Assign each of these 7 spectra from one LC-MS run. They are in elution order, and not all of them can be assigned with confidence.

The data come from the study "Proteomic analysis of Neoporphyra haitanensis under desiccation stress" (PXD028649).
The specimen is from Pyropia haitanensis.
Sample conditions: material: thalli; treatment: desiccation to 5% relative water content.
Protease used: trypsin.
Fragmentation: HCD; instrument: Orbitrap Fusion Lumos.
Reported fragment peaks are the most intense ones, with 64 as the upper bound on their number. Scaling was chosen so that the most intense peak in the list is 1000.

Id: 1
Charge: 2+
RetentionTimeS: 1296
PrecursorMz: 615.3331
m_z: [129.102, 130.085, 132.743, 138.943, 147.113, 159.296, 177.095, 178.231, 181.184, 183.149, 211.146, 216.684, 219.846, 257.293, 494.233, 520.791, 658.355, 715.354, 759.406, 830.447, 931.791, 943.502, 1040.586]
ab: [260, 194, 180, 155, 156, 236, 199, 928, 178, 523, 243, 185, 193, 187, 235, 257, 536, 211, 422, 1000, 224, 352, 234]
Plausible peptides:
- STPIATPEGSLR with an M+1 precursor: fairly high
PTMs: none; Chemical formula: C52H89N15O19; Cleavages seen: 5 of 11; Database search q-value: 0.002; Precursor neutral mass: 1228.652 Da (M+1 peak); Residues whose order the peaks leave open: S1-T2, P7-R12
Explained peaks: y10(2+) = 520.791 | y6 = 658.355 | y7 = 759.406 | y8 = 830.447 | y9 = 943.502 | y10 = 1040.586

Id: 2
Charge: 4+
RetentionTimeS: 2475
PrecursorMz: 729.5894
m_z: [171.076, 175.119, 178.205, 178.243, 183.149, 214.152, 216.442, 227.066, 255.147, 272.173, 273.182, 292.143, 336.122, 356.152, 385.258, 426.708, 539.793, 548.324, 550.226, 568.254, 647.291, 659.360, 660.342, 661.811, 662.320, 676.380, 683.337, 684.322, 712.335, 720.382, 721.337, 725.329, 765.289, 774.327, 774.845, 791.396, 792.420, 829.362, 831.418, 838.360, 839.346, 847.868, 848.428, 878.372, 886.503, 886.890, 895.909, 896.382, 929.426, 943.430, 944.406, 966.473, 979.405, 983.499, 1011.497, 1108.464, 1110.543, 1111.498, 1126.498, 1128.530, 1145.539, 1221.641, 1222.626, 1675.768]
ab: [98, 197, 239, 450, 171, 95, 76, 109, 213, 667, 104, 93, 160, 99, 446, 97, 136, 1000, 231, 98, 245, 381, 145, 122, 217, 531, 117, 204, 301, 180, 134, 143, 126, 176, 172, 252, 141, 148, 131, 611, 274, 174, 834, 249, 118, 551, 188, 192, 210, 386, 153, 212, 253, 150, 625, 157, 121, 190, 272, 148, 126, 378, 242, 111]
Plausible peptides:
- EDANDTHLTFPGHEEPIYGDQYLPR with an M+1 precursor: fairly high
PTMs: none; Chemical formula: C129H184N34O44; Cleavages seen: 10 of 24; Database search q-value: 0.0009; Precursor neutral mass: 2914.328 Da (M+1 peak); Residues whose order the peaks leave open: E1-L8, T9-E15, P16-I17
Explained peaks: y1 = 175.119 | b2-H2O = 227.066 | y2-NH3 = 255.147 | y2 = 272.173 | internal PGH = 292.143 | internal YGD = 336.122 | y3 = 385.258 | y4 = 548.324 | internal PGHEE = 550.226 | y5-NH3 = 659.360 | y5 = 676.380 | b7-H2O = 765.289 | b14-NH3(2+) = 774.327 | y6 = 791.396 | y7-NH3 = 831.418 | b15-H2O(2+) = 838.360 | y7 = 848.428 | b8-H2O = 878.372 | b16-H2O(2+) = 886.890 | b8 = 896.382 | b17-H2O(2+) = 943.430 | b9-H2O = 979.405 | y8 = 1011.497 | b10-H2O = 1126.498 | y10 = 1221.641

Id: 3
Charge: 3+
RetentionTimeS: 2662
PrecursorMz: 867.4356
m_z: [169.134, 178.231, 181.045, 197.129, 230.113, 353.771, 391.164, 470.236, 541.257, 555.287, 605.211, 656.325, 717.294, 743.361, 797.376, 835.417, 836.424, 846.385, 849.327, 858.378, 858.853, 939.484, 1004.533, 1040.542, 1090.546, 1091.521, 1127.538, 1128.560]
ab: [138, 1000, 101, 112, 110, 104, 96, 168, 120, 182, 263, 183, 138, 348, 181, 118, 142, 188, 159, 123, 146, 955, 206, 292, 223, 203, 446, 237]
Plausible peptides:
- IKPYNDDPFVGNLSTPVSTSSFSK: fairly high
PTMs: none; Chemical formula: C117H178N28O39; Mass error: +1.7 ppm; Cleavages seen: 7 of 23; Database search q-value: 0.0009; Precursor neutral mass: 2599.285 Da; Termini: one end was not made by the enzyme; Residues whose order the peaks leave open: I1-D7, P8-L13, P16-V17, S20-K24
Explained peaks: internal PV-CO = 169.134 | internal PV = 197.129 | y9(2+) = 470.236 | y5 = 555.287 | y6 = 656.325 | y7 = 743.361 | b7 = 846.385 | y9 = 939.484 | y10 = 1040.542 | y11 = 1127.538

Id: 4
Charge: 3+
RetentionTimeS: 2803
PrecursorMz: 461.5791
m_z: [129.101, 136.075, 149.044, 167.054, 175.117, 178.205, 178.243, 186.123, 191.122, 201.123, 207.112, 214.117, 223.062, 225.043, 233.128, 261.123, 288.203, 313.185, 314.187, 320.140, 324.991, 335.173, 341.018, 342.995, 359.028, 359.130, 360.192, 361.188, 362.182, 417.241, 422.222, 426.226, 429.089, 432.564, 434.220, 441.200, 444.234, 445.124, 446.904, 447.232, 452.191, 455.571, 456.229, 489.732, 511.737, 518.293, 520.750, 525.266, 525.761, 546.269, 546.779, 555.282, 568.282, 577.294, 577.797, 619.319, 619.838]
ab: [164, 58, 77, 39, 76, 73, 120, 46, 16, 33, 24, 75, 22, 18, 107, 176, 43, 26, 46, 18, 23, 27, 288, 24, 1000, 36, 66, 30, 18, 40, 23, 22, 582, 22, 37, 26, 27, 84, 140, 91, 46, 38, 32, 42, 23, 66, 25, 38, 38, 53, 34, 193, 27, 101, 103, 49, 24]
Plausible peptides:
- TKIEELITELR and a calcium ion in place of two protons (+37.947 Da), position not fixed by the fragments: low
Precursor neutral mass: 1381.715 Da
Explained peaks: y1 = 175.117 | y2 = 288.203 | b5(2+) = 320.140 | y3 = 417.241 | parent-H2O(3+) = 455.571 | y7(2+) = 456.229 | y4 = 518.293 | y8(2+) = 520.750 | y9-H2O(2+) = 568.282 | y9(2+) = 577.294 | y9(2+) iso1 = 577.797

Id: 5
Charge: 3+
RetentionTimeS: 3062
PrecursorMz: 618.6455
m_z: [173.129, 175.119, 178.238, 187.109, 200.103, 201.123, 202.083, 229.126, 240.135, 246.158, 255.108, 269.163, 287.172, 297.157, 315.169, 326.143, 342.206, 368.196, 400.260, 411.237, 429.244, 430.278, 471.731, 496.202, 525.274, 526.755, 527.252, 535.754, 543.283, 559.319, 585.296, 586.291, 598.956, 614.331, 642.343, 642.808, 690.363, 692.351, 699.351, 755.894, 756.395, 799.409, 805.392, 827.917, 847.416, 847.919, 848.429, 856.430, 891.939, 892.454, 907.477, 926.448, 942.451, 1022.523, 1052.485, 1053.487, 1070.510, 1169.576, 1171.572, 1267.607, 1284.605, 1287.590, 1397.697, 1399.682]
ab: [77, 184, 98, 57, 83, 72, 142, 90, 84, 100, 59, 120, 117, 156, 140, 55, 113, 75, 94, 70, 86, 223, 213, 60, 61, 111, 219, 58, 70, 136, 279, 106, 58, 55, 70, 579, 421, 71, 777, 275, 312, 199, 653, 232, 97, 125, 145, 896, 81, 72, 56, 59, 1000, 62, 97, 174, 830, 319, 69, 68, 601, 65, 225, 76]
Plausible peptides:
- AAGGGLLDVQHD[Methyl]M[Oxidation]EALAR: very low
- AAGGGLLD[Methyl]VQHDM[Oxidation]EALAR: very low
The peaks do not settle the modification site.
Precursor neutral mass: 1852.915 Da
Explained peaks, taking the likeliest candidate: y1 = 175.119 | b3 = 200.103 | y2-NH3 = 229.126 | y2 = 246.158 | y4 = 430.278 | y5 = 559.319 | y14(2+) = 799.409 | y15(2+) = 827.917 | y16-H2O(2+) = 847.416 | y16-NH3(2+) = 847.919 | y16(2+) = 856.430 | y17(2+) = 891.939

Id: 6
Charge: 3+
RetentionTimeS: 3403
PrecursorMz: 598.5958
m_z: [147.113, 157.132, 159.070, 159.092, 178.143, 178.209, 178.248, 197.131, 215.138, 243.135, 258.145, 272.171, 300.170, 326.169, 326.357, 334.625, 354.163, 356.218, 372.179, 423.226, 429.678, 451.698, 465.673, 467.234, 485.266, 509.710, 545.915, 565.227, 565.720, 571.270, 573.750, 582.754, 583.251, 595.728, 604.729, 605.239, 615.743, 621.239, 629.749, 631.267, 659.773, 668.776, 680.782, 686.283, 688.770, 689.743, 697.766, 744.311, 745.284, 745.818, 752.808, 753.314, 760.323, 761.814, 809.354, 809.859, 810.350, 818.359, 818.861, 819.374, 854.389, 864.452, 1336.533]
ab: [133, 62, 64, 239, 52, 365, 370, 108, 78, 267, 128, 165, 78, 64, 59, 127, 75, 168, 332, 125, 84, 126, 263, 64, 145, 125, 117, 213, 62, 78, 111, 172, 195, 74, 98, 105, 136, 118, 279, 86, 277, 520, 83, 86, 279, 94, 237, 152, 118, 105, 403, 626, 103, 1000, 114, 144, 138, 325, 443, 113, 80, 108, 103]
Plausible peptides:
- SAIWGDFDAQEIFEK with a calcium ion in place of two protons (+37.947 Da); the site is not settled: fairly high
Precursor neutral mass: 1792.766 Da
Explained peaks: y1 = 147.113 | immonium W = 159.092 | y2-H2O = 258.145 | y3 = 423.226 | y9-H2O(2+) = 573.750 | y9(2+) = 582.754 | y9(2+) iso1 = 583.251 | y10-H2O(2+) = 631.267 | y11-H2O(2+) = 659.773 | y11(2+) = 668.776 | y12-H2O(2+) = 752.808 | y12-H2O(2+) iso1 = 753.314 | y12(2+) = 761.814 | y13-H2O(2+) = 809.354 | y13-H2O(2+) iso1 = 809.859 | y13(2+) = 818.359 | y13(2+) iso1 = 818.861 | y7 = 864.452 | y11 = 1336.533

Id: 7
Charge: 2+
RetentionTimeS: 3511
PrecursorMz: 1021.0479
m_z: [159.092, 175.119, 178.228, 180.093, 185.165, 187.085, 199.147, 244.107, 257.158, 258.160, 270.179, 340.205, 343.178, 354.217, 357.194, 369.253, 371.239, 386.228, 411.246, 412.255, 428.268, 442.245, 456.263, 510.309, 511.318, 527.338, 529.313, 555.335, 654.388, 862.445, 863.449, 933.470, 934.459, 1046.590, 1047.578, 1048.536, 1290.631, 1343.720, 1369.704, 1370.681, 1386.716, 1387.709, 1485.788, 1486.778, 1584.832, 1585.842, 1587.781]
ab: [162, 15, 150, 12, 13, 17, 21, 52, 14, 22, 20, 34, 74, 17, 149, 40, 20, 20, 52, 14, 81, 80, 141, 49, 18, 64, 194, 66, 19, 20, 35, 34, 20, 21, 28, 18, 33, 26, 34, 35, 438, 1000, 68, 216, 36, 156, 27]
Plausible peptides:
- LGWVVVPN[Deamidated]ELAFADGTPVR: fairly high
PTMs: deamidation on N8; Chemical formula: C95H145N23O27; Mass error: +6.5 ppm; Cleavages seen: 10 of 18; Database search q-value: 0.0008; Precursor neutral mass: 2040.081 Da; Residues whose order the peaks leave open: L1-W3, N8-L10, F12-D14, G15-T16, P17-V18
Explained peaks: immonium W = 159.092 | y1 = 175.119 | internal VV = 199.147 | internal GW = 244.107 | y2-NH3 = 257.158 | internal GWV = 343.178 | y3-NH3 = 354.217 | b3 = 357.194 | y3 = 371.239 | a4 = 428.268 | internal GWVV = 442.245 | b4 = 456.263 | a5 = 527.338 | y5 = 529.313 | b5 = 555.335 | b6 = 654.388 | y8 = 862.445 | y9 = 933.470 | y12 = 1290.631 | y13-H2O = 1369.704 | y13-NH3 = 1370.681 | y13 = 1387.709 | y14 = 1486.778 | y15 = 1585.842